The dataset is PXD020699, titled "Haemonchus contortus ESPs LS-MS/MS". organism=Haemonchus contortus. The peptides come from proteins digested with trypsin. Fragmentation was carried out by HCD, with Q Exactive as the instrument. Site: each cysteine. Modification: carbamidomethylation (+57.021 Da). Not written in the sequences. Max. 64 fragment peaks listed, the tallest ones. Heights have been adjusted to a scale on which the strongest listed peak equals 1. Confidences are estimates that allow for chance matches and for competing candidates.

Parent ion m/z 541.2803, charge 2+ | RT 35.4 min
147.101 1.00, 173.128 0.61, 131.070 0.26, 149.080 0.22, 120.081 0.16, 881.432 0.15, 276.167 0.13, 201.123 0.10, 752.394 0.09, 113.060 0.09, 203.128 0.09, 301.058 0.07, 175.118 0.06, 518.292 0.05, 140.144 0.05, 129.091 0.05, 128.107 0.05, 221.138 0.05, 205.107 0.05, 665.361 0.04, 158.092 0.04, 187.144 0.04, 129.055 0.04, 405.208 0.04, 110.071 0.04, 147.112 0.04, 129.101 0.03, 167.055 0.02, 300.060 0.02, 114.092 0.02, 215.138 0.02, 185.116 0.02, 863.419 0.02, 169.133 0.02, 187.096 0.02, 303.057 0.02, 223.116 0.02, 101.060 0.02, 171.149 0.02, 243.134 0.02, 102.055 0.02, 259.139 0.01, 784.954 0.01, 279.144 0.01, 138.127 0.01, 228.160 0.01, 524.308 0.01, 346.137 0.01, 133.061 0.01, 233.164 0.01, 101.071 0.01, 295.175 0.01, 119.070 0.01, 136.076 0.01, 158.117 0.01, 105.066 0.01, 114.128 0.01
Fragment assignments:
y1+: 175.12
y2+: 276.17
y3+: 405.21
y4+: 518.29
y5+: 665.36
y6+: 752.39
y7+: 881.43
b2+: 201.12
y1-NH3+: 158.09
y2-NH3+: 259.14
y7-H2O+: 863.42
a2+: 173.13
imm E: 102.06
imm F: 120.08
Call: SIESFLETR - confident
Modified residues: none | Monoisotopic mass: 1080.5451 Da | Error: +0.8 ppm | Intensity explained: 37% | Cleavages seen: 7 of 8 | Measured neutral mass: 1080.546 Da | Termini: one end was not made by the enzyme